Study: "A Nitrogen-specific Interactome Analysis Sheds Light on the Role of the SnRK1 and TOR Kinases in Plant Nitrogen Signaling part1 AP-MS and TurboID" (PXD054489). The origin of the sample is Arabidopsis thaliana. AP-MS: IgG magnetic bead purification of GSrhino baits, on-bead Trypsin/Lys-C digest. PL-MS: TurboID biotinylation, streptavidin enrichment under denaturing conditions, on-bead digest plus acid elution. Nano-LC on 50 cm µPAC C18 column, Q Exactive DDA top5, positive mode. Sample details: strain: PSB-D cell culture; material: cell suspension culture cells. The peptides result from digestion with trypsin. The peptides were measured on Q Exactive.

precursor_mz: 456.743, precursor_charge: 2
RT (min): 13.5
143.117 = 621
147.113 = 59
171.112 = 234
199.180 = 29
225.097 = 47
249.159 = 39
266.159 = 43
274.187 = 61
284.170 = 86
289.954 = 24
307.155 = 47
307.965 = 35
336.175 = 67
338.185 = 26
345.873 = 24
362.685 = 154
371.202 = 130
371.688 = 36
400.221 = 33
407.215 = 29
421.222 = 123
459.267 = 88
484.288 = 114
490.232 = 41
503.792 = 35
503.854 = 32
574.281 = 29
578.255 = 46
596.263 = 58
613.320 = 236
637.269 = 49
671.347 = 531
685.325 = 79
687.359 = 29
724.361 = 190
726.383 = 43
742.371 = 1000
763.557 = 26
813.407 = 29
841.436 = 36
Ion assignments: y1 = 147.113, y2 = 284.170, y3 = 371.202, y4 = 484.288, y6 = 742.371, y6²⁺ = 371.688, y7 = 841.436, y7²⁺ = 421.222, b2 = 171.112, y2-H2O = 266.159, y6-H2O = 724.361, y6-H2O²⁺ = 362.685, a2 = 143.117, SH internal = 225.097
Candidate: AVEELSHK
ID confidence: 99%
Not ruled out: none in contention
Formula: C39H65N11O14
Bond coverage: 6 of 7
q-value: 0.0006
Measured neutral mass: 911.471 Da
Order taken from the database: none